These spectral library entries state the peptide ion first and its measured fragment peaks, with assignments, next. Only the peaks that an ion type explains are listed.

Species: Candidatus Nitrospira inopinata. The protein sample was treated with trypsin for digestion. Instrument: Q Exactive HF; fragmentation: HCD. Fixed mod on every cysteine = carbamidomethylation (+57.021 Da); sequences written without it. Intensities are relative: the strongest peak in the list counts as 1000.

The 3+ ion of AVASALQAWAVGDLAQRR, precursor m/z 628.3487
```text
143.118 : 685 = a2+
157.098 : 78 = int VG
171.113 : 413 = b2+
175.120 : 263 = y1+
200.104 : 46 = int QA
212.104 : 123 = int ASA-H2O
230.114 : 47 = int ASA
242.150 : 107 = b3+
311.172 : 66 = b4-H2O+
313.188 : 46 = int ALQ
322.205 : 67 = y5++
586.322 : 103 = y10++
621.840 : 162 = y11++
643.402 : 194 = y5+
677.356 : 139 = y12-NH3++
685.870 : 248 = y12++
742.412 : 289 = y13++
777.931 : 201 = y14++
798.423 : 98 = y7-NH3+
821.447 : 483 = y15++
847.960 : 83 = y16-H2O++
856.965 : 1000 = y16++
897.493 : 49 = y8-NH3+
968.533 : 66 = y9-NH3+
1154.612 : 54 = y10-NH3+
1225.649 : 47 = y11-NH3+
```
Assignment confidence: high

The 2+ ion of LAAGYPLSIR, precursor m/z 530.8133
```text
86.097 : 1000 = L/I immonium
115.087 : 55 = int AA-CO
136.076 : 351 = Y immonium
143.082 : 39 = int AA
157.134 : 432 = a2+
158.093 : 39 = y1-NH3+
175.119 : 246 = y1+
185.129 : 435 = b2+
200.104 : 48 = int AAG
201.123 : 45 = int LS
211.145 : 47 = int PL
256.166 : 52 = b3+
292.130 : 43 = int AGY
293.190 : 131 = y5++
313.188 : 41 = b4+
375.236 : 42 = y3+
488.319 : 35 = y4+
568.347 : 55 = y5-NH3+
585.373 : 697 = y5+
731.413 : 39 = y6-NH3+
748.437 : 79 = y6+
805.458 : 263 = y7+
876.495 : 476 = y8+
947.534 : 148 = y9+
```
Assignment confidence: high